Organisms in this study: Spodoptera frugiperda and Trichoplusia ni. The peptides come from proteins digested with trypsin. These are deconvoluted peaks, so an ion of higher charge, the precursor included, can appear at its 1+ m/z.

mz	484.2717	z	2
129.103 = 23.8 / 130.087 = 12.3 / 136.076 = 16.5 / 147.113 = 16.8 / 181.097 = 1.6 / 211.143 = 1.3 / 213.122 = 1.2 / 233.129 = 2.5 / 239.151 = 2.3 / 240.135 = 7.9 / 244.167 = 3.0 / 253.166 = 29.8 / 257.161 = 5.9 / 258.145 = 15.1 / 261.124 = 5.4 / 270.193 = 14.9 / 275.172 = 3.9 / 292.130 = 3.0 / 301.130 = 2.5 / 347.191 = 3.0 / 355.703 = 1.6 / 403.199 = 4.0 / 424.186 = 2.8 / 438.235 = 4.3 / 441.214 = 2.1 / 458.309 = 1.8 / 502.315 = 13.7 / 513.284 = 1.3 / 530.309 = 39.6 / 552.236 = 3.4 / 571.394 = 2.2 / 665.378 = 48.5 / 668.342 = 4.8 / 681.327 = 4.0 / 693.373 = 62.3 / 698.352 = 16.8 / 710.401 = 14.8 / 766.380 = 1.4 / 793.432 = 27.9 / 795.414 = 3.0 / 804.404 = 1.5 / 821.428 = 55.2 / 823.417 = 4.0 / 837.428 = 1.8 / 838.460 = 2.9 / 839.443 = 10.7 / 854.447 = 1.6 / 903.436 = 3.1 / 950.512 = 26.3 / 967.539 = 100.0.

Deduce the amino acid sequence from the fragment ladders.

The precursor at m/z 484.2717 with charge 2+ has a neutral mass of 966.529 Da.

Reading the y ions from the C-terminus, with water plus a proton (19.018) as the start:
y1 147.113: +128.095 = K
y2 275.172: +128.059 = Q
y3 438.235: +163.063 = Y
y5 698.352: +260.117 = a gap that could be L/I + M(+15.99), or P + Y
y6 854.447: +156.095 = R
Difference between MH+ and the last y ion: 113.09 = L/I

Here is the b series, read from the N-terminus and starting from a proton (1.007):
b2 270.193: +269.186 = a gap that could be L/I + R
b4 530.309: +260.116 = a gap that could be L/I + M(+15.99), or P + Y
b5 693.373: +163.064 = Y
b6 821.428: +128.055 = Q
From: last b ion; to: whole peptide (MH+ - H2O); difference: 128.10 = K

That gives LR[260.116]YQK; these steps do not settle the rest. Mass does not tell L from I, so L stands for either.

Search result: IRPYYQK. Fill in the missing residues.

- PY: calculated 260.116, observed 260.116
Total: 966.529 Da calculated, 966.529 Da from the precursor.

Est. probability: 99%
Peak identities:
y1-H2O	129.103
y1-NH3	130.087
imm. Y	136.076
y1	147.113
int. PY-CO	233.129
b2-NH3	253.166
y2-H2O	257.161
y2-NH3	258.145
int. PY	261.124
b2	270.193
y2	275.172
int. YQ	292.130
b5²⁺	347.191
int. PYY	424.186
y3	438.235
a4	502.315
b4-NH3	513.284
b4	530.309
a5	665.378
y5-NH3	681.327
b5	693.373
y5	698.352
a6	793.432
b6-NH3	804.404
b6	821.428
y6-NH3	837.428
y6	854.447
p	967.539